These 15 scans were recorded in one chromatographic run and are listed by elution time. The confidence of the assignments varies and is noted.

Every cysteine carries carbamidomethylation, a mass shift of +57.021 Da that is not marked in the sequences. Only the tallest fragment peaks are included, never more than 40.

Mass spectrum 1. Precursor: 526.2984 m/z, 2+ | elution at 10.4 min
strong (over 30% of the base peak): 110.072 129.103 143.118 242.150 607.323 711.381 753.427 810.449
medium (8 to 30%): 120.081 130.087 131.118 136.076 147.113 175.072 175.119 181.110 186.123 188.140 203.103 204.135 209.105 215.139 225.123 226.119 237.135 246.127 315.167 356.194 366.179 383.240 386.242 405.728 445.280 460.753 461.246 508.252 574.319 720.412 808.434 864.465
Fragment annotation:
147.113 → y1 +K
204.135 → y2 +G
445.280 → y4 +IQ
574.319 → y5 +E
711.381 → y6 +H
356.194 → y6++
810.449 → y7 +V
405.728 → y7++
242.150 → b2 +LQ
607.323 → b5 +VHE
720.412 → b6 +I
129.103 → y1-H2O
130.087 → y1-NH3
186.123 → y2-H2O
315.167 → y3-NH3
460.753 → y8-H2O++
225.123 → b2-NH3
237.135 → internal-VH
366.179 → internal-VHE
508.252 → internal-HEIQ
110.072 → immonium H
What it could be: {"LQVHEIQGK": "high"}
Formula: C46H78N14O14
Mass error: +0.1 ppm
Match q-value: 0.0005
Observed mass: 1050.582 Da
Peptide ends: one end was not made by the enzyme

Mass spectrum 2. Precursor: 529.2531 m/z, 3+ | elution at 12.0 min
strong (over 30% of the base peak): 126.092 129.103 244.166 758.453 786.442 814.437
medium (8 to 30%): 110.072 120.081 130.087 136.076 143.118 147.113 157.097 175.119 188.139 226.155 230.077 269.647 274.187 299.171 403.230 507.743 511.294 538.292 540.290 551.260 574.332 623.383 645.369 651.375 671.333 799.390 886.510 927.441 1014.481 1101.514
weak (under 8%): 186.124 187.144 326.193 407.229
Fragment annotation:
175.119 → y1 +R
274.187 → y2 +V
403.230 → y3 +E
540.290 → y4 +H
671.333 → y5 +M
799.390 → y6 +Q
927.441 → y7 +Q
1014.481 → y8 +S
507.743 → y8++
1101.514 → y9 +S
551.260 → y9++
157.097 → b2 +GV
129.103 → a2
110.072 → immonium H
What it could be: {"GVDNVSSQQMHEVR": "high"}
Formula: C63H104N22O24S
Mass error: +3.8 ppm
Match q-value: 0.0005
Observed mass: 1584.737 Da
Peptide ends: one end was not made by the enzyme

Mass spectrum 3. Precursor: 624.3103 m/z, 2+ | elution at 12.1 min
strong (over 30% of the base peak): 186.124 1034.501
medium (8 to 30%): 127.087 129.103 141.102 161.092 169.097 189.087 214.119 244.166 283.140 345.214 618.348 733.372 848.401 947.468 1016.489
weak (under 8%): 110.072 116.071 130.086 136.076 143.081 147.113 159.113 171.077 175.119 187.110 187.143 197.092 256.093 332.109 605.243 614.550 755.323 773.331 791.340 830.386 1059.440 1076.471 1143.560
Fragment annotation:
147.113 → y1 +K
244.166 → y2 +P
345.214 → y3 +T
618.348 → y6 +TTA
733.372 → y7 +D
848.401 → y8 +D
947.468 → y9 +V
1034.501 → y10 +S
214.119 → b2 +NV
129.103 → y1-H2O
130.086 → y1-NH3
830.386 → y8-H2O
1016.489 → y10-H2O
197.092 → b2-NH3
283.140 → b3-H2O
186.124 → a2
332.109 → internal-DDT
What it could be: {"NVSVDDTTATPK": "high"}
Formula: C51H86N14O22
Mass error: +1.6 ppm
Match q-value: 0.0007
Observed mass: 1246.606 Da
Peptide ends: one end was not made by the enzyme

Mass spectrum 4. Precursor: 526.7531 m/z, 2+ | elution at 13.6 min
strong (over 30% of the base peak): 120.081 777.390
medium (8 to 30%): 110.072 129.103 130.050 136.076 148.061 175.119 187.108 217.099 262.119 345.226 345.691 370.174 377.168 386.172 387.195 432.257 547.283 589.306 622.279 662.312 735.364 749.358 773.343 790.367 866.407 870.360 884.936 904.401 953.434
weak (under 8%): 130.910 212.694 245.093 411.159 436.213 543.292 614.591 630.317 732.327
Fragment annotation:
175.119 → y1 +R
436.213 → y4 +SSS
622.279 → y6 +AD
735.364 → y7 +I
866.407 → y8 +M
953.434 → y9 +S
187.108 → b2 +VS
773.343 → b8-H2O
What it could be: {"VSMIADSSSR": "high"}
Formula: C41H73N13O17S
Mass error: -4.9 ppm
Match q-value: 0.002
Observed mass: 1051.492 Da
Peptide ends: one end was not made by the enzyme

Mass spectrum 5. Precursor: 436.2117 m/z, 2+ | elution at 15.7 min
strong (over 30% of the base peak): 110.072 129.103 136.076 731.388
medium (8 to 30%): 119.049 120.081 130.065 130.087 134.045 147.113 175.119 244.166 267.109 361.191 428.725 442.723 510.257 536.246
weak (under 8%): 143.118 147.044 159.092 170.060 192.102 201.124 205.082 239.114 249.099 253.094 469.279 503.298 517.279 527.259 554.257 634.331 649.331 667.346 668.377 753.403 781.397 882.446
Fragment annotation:
134.045 → y1 +D
205.082 → y2 +A
267.109 → b2 +HE
554.257 → b5 +LSS
667.346 → b6 +L
249.099 → b2-H2O
536.246 → b5-H2O
649.331 → b6-H2O
239.114 → a2
110.072 → immonium H
What it could be: {"HELSSLAD": "medium"}
Observed mass: 870.409 Da

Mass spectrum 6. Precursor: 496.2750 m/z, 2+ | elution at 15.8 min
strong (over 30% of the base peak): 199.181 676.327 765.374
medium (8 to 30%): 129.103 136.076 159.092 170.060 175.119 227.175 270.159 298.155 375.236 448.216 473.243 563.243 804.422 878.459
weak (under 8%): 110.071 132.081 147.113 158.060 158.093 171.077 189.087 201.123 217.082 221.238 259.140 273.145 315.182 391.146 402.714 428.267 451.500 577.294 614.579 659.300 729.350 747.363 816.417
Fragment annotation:
175.119 → y1 +R
375.236 → y3 +VT
577.294 → y5 +SD
765.374 → y7 +ST
878.459 → y8 +I
227.175 → b2 +II
158.093 → y1-NH3
259.140 → y2-NH3
747.363 → y7-H2O
199.181 → a2
171.077 → internal-ST-H2O
189.087 → internal-ST
201.123 → internal-IS
391.146 → internal-STSD
What it could be: {"IISTSDVTR": "high"}
Formula: C41H74N12O16
Mass error: +0.9 ppm
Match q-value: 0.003
Observed mass: 990.535 Da
Peptide ends: one end was not made by the enzyme

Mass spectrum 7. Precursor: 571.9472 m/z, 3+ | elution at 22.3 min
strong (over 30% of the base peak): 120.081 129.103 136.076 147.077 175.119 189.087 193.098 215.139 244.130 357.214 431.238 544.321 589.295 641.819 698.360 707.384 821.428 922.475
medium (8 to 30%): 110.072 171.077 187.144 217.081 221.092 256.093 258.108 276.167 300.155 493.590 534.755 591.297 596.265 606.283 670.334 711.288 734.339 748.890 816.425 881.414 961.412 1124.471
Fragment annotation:
175.119 → y1 +R
589.295 → y5
816.425 → y7 +NI
534.755 → y9++ +DH
670.334 → y12++ +ATV
110.072 → immonium H
What it could be: {"CTLATVDHNIPTESR": "medium"}
Observed mass: 1712.820 Da

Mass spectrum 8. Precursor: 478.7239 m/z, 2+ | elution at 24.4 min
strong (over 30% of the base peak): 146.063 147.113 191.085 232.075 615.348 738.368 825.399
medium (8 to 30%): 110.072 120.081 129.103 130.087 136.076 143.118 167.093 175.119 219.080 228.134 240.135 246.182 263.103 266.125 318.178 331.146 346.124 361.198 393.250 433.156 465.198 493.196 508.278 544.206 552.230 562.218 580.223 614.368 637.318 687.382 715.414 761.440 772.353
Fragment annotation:
147.113 → y1 +K
246.182 → y2 +V
393.250 → y3 +F
508.278 → y4 +D
637.318 → y5 +E
738.368 → y6 +T
825.399 → y7 +S
219.080 → b2 +MS
129.103 → y1-H2O
130.087 → y1-NH3
191.085 → a2
263.103 → internal-DF
346.124 → internal-TED
433.156 → internal-STED
493.196 → internal-TEDF
120.081 → immonium F
What it could be: {"MSTEDFVK": "high"}
Formula: C41H65N9O15S
Mass error: +1.2 ppm
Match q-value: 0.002
Observed mass: 955.433 Da
Peptide ends: one end was not made by the enzyme

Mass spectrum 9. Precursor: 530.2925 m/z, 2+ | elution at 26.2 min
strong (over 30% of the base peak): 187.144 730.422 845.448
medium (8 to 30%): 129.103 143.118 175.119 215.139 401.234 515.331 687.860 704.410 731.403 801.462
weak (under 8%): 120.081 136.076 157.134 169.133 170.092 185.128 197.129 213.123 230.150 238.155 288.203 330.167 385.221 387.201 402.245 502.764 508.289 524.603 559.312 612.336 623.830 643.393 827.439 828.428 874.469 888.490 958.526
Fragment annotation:
175.119 → y1 +R
288.203 → y2 +L
402.245 → y3 +N
515.331 → y4 +L
643.393 → y5 +Q
730.422 → y6 +S
845.448 → y7 +D
958.526 → y8 +L
215.139 → b2 +TL
330.167 → b3 +D
385.221 → y3-NH3
827.439 → y7-H2O
828.428 → y7-NH3
197.129 → b2-H2O
187.144 → a2
What it could be: {"TLDSQLNLR": "high"}
Formula: C44H78N14O16
Mass error: -1.5 ppm
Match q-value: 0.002
Observed mass: 1058.570 Da
Peptide ends: one end was not made by the enzyme

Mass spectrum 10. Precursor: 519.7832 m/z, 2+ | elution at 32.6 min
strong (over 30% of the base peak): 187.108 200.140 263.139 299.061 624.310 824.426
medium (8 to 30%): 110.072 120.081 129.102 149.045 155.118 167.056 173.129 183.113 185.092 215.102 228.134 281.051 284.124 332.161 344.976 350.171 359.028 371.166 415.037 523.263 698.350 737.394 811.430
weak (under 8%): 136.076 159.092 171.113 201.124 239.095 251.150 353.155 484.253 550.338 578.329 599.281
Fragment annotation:
371.166 → y3 +HSQ
484.253 → y4 +L
599.281 → y5 +D
698.350 → y6 +V
811.430 → y7 +L
228.134 → b2 +NI
353.155 → y3-H2O
200.140 → a2
110.072 → immonium H
What it could be: {"NILVDLHSQ": "fairly high"}
Formula: C45H75N13O15
Mass error: +1.2 ppm
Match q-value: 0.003
Observed mass: 1037.552 Da
Peptide ends: one end was not made by the enzyme

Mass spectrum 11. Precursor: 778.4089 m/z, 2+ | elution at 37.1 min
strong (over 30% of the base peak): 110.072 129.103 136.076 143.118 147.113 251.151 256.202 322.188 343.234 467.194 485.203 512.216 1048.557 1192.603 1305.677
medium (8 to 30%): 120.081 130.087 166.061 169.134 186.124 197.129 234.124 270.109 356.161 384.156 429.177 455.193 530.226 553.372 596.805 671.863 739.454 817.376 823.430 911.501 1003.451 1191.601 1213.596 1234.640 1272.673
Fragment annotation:
147.113 → y1 +K
343.234 → y3 +PV
553.372 → y5 +PL
739.454 → y6 +W
911.501 → y8 +GD
1048.557 → y9 +H
1234.640 → y10 +W
1305.677 → y11 +A
251.151 → b2 +LH
322.188 → b3 +A
817.376 → b7
1003.451 → b8 +W
1213.596 → b10 +PL
129.103 → y1-H2O
130.087 → y1-NH3
169.134 → internal-PV-CO
197.129 → internal-PV
110.072 → immonium H
What it could be: {"LHAWHGDWPLPVK": "high"}
Formula: C76H106N20O16
Mass error: -4.1 ppm
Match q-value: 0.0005
Observed mass: 1554.803 Da
Peptide ends: one end was not made by the enzyme

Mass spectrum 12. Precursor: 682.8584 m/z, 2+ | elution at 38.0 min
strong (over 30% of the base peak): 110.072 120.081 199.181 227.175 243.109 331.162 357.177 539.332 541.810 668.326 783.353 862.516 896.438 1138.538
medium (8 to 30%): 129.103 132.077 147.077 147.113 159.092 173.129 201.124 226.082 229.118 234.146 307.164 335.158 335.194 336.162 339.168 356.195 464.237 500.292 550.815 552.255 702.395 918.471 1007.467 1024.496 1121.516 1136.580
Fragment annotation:
147.113 → y1 +K
234.146 → y2 +S
335.194 → y3 +T
464.237 → y4 +E
668.326 → y6 +GF
783.353 → y7 +D
896.438 → y8 +L
1024.496 → y9 +Q
1138.538 → y10 +N
227.175 → b2 +LL
129.103 → y1-H2O
1007.467 → y9-NH3
1121.516 → y10-NH3
199.181 → a2
201.124 → internal-LD-CO
229.118 → internal-LD
243.109 → internal-NQ
356.195 → internal-LNQ
357.177 → internal-QLD
120.081 → immonium F
What it could be: {"LLNQLDGFETSK": "high"}
Formula: C60H97N15O21
Mass error: +2.9 ppm
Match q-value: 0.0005
Observed mass: 1363.702 Da
Peptide ends: one end was not made by the enzyme

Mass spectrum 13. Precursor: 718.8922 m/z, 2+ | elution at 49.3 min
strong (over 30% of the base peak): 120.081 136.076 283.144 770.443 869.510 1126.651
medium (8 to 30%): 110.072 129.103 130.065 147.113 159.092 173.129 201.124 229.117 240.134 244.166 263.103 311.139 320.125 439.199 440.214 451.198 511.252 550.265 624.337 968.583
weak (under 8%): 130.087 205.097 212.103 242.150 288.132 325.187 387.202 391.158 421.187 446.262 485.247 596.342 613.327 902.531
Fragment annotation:
147.113 → y1 +K
446.262 → y4 +DAI
770.443 → y7 +PNL
869.510 → y8 +V
968.583 → y9 +V
1126.651 → y11 +GT
311.139 → b2 +YF
129.103 → y1-H2O
130.087 → y1-NH3
451.198 → b4-H2O
550.265 → b5-H2O
283.144 → a2
173.129 → internal-TV-CO
201.124 → internal-TV
205.097 → internal-FG
212.103 → internal-PN
229.117 → internal-LD
325.187 → internal-PNL
440.214 → internal-PNLD
511.252 → internal-PNLDA
624.337 → internal-PNLDAI
120.081 → immonium F
136.076 → immonium Y
What it could be: {"YFGTVVPNLDAIK": "high"}
Formula: C68H105N15O19
Mass error: -0.9 ppm
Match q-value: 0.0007
Observed mass: 1435.770 Da
Peptide ends: one end was not made by the enzyme

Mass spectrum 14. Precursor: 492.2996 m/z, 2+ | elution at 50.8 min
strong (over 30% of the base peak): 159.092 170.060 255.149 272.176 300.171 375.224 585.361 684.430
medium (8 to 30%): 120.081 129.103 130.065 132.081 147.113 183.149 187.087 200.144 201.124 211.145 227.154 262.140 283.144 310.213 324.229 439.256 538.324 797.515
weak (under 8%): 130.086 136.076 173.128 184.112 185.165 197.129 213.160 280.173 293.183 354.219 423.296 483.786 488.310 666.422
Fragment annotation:
147.113 → y1 +K
262.140 → y2 +D
375.224 → y3 +L
488.310 → y4 +I
585.361 → y5 +P
293.183 → y5++
684.430 → y6 +V
797.515 → y7 +I
300.171 → b2 +WI
129.103 → y1-H2O
130.086 → y1-NH3
666.422 → y6-H2O
272.176 → a2
483.786 → precursor-NH3++
183.149 → internal-PI-CO
185.165 → internal-IV-CO
197.129 → internal-VP
211.145 → internal-PI
213.160 → internal-IV
310.213 → internal-IVP
324.229 → internal-PIL
423.296 → internal-IVPI
439.256 → internal-PILD
159.092 → immonium W
What it could be: {"WIVPILDK": "high"}
Formula: C49H78N10O11
Mass error: -0.5 ppm
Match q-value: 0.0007
Observed mass: 982.585 Da
Peptide ends: one end was not made by the enzyme

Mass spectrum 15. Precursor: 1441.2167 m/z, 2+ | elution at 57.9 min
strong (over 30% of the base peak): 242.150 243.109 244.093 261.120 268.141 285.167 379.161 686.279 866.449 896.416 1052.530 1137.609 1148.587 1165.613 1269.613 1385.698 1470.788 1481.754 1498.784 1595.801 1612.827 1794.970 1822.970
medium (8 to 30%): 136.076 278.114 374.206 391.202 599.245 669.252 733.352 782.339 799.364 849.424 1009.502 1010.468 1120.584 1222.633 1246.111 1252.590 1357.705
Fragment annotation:
285.167 → b2 +QR
866.449 → b8
1052.530 → b9 +W
1165.613 → b10 +I
1222.633 → b11 +G
1385.698 → b12 +Y
1498.784 → b13 +I
1612.827 → b14 +N
1246.111 → b22++
268.141 → b2-NH3
849.424 → b8-NH3
1148.587 → b10-NH3
1481.754 → b13-NH3
1595.801 → b14-NH3
1357.705 → a12
1470.788 → a13
243.109 → internal-GQG
244.093 → internal-NE
278.114 → internal-NY
136.076 → immonium Y
What it could be: {"QRPGQGLEWIGYINPGNGYINYNEK picked at isotope +1": "fairly high"}
Formula: C130H190N36O39
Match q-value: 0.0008
Observed mass: 2880.419 Da (M+1 peak)

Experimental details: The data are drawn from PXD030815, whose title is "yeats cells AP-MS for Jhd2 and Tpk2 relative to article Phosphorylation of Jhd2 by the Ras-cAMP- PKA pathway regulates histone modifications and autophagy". The sample analysed here came from Saccharomyces cerevisiae. The study asks how glucose availability, via the Ras-cAMP-PKA pathway, regulates histone H3K4 trimethylation through phosphorylation of the demethylase Jhd2 by the PKA subunit Tpk2. Affinity purification-mass spectrometry of tagged Jhd2 and Tpk2 from yeast was used to find interacting proteins and to map Jhd2 phosphorylation sites (S321, S340). Sample conditions: material: affinity-purified protein complexes from cell lysate; medium: YPD rich medium; time: grown to OD600 1.0; extract: anti-FLAG or IgG bead affinity purification, on-bead trypsin digest. The digest was prepared with trypsin. Which instrument and fragmentation? Q Exactive HF and HCD.